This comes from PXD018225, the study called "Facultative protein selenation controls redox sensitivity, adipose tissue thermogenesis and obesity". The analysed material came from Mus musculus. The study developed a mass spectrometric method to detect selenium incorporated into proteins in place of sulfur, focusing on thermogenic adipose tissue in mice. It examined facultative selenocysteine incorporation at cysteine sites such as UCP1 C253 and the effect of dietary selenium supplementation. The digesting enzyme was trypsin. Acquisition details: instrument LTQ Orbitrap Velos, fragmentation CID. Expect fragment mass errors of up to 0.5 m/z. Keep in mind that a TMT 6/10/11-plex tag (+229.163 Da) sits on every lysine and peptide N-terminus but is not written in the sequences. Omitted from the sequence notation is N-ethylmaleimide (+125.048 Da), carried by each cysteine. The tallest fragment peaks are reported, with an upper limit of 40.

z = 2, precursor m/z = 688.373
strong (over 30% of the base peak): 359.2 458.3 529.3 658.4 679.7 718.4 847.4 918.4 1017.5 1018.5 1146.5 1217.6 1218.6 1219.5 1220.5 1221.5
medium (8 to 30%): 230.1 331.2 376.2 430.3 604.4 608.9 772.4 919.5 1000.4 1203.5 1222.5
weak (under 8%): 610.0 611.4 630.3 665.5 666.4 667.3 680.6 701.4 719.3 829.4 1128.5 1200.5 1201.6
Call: EVAENCK (secure, 99%)
Modifications: only the fixed ones | Calculated monoisotopic mass: 1374.7219 Da | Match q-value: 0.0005 | From protein: Isocitrate dehydrogenase [NAD] subunit alpha, mitochondrial (Idh3a, Q9D6R2) | Protein positions: 217-223 | Observed mass: 1374.731 Da | Stretches of unproven order: none
Ion assignments: y1 = 376.2, y2 = 604.4, y3 = 718.4, y4 = 847.4, y5 = 918.4, y6 = 1017.5, b1 = 359.2, b2 = 458.3, b3 = 529.3, b4 = 658.4, b5 = 772.4, b6 = 1000.4, y3-NH3 = 701.4, y4-H2O = 829.4, a1 = 331.2, a2 = 430.3, a4 = 630.3, precursor-H2O^2+ = 679.7, y3 13C = 719.3, y5 13C = 919.5, y6 13C = 1018.5